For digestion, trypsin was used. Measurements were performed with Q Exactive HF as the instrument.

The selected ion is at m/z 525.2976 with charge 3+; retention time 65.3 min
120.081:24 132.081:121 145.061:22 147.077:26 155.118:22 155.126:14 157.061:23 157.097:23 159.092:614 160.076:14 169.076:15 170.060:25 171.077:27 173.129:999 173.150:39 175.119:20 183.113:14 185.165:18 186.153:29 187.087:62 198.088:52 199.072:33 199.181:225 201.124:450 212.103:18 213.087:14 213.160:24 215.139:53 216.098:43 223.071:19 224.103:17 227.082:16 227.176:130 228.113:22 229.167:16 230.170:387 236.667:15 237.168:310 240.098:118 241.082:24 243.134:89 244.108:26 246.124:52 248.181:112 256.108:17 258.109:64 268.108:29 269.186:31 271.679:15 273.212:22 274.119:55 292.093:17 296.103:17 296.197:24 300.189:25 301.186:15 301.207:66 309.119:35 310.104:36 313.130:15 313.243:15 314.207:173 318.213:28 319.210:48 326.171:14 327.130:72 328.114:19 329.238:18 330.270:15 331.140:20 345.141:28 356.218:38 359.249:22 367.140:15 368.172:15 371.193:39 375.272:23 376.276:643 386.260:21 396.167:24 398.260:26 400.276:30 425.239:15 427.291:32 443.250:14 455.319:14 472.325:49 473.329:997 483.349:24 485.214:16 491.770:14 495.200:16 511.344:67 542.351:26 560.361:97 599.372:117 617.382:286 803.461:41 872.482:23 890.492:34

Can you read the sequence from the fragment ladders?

The precursor appears at m/z 525.2976 with charge 3+; its neutral mass is 1572.871 Da.

y series (read from the C-terminus; start 19.018, water plus a proton):
y1 376.276: +357.258 = K(+229.16)
y2 473.329: +97.053 = P
y3 560.361: +87.032 = S
y4 617.382: +57.021 = G
y5 803.461: +186.079 = W
y6 890.492: +87.031 = S
How far from the last y ion to MH+? 683.39 = an unresolved gap

We read the b series from the N-terminus, starting from a proton (1.007):
b2 201.124: +200.117 = a gap (could be L/I + S, or T + V, in either order)
b3 314.207: +113.083 = L/I
b4 427.291: +113.084 = L/I

The complement of y 890.492 lies 257.10 from b 427.291: a gap (could be A + W, or C(+57.02) + P, or E + Q, in either order)

Combined: (200.117 Da)LL(257.10 Da)SWGSPK(tmt). These steps give only the mass of each gap. L is written for L/I.

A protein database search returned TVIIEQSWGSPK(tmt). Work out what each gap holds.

- TV: calculated 200.116, observed 200.117
- EQ: calculated 257.101, observed 257.10
The whole peptide comes to 1572.871 Da, against 1572.871 measured.

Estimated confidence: 0.99
Assigned peaks: 145.061 (int. GS), 159.092 (Imm-W), 173.129 (a2), 183.113 (b2-H2O), 185.165 (int. VI-CO), 198.088 (int. QS-H2O), 199.181 (int. II-CO), 201.124 (b2), 213.160 (int. VI), 215.139 (int. IE-CO), 216.098 (int. QS), 227.176 (int. II), 230.170 (intact tag), 237.168 (y2++), 240.098 (int. EQ-H2O), 243.134 (int. IE), 244.108 (int. WG), 246.124 (int. SW-CO), 256.108 (int. SW-H2O), 258.109 (int. EQ), 271.679 (y3-H2O++), 274.119 (int. SW), 296.197 (b3-H2O), 300.189 (y4-H2O++), 313.130 (int. SWG-H2O), 314.207 (b3), 327.130 (int. EQS-H2O), 331.140 (int. SWG), 345.141 (int. EQS), 356.218 (int. IIE), 359.249 (y1-NH3), 371.193 (int. IEQ), 376.276 (y1), 427.291 (b4), 455.319 (y2-H2O), 473.329 (y2), 542.351 (y3-H2O), 560.361 (y3), 599.372 (y4-H2O), 617.382 (y4), 803.461 (y5), 872.482 (y6-H2O), 890.492 (y6)